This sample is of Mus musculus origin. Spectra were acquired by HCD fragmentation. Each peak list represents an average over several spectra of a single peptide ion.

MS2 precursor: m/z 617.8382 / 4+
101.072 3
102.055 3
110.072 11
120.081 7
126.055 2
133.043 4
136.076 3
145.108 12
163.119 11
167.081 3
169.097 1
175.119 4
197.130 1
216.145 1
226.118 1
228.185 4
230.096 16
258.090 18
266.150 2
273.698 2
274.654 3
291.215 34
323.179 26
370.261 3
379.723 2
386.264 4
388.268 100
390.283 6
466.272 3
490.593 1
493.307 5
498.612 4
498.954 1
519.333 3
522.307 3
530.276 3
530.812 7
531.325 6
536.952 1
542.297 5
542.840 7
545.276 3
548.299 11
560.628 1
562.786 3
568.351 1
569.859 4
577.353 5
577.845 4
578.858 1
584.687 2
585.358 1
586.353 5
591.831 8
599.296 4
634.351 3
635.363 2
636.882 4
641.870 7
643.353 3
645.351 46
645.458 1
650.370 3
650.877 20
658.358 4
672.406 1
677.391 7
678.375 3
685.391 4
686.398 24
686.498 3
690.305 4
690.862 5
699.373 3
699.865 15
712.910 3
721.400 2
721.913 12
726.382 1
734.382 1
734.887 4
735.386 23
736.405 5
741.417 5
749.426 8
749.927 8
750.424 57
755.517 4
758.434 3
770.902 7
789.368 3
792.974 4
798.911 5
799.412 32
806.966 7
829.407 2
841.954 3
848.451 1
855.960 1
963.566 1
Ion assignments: y1 at 291.215, y2 at 388.268, y3 at 548.299, y3++ at 274.654, y4 at 645.351, y4++ at 323.179, y5 at 758.434, y5++ at 379.723, b3 at 686.498, b6++ at 542.297, b7++ at 591.831, b9++ at 699.865, b10++ at 735.386, b10+++ at 490.593, b11++ at 770.902, b12++ at 799.412, b13++ at 855.960, y2-H2O at 370.261, y5-NH3 at 741.417, b4-H3PO4 at 755.517, b6-H3PO4++ at 493.307, b7-H3PO4++ at 542.840, b8-H3PO4++ at 586.353, b9-H3PO4++ at 650.877, b9-H2O++ at 690.862, b10-H3PO4++ at 686.398, b10-H2O++ at 726.382, b11-H3PO4++ at 721.913, b12-H3PO4++ at 750.424, b13-H3PO4++ at 806.966, int. PC[Carbamidomethyl]-CO at 230.096, int. PC[Carbamidomethyl] at 258.090, E immonium at 102.055, C(cam) immonium at 133.043, cleaved tag at 145.108
Putative IDs:
  [iTRAQ4plex]-RK[iTRAQ4plex]IS[Phospho]TEVSEAAGLLPC[Carbamidomethyl]PK[iTRAQ4plex] (confidence 70%)
  [iTRAQ4plex]-RK[iTRAQ4plex]IST[Phospho]EVSEAAGLLPC[Carbamidomethyl]PK[iTRAQ4plex] (confidence 25%)
Protein match: Centrosomal protein of 97 kDa (Cep97, Q9CZ62); Residues: 466-483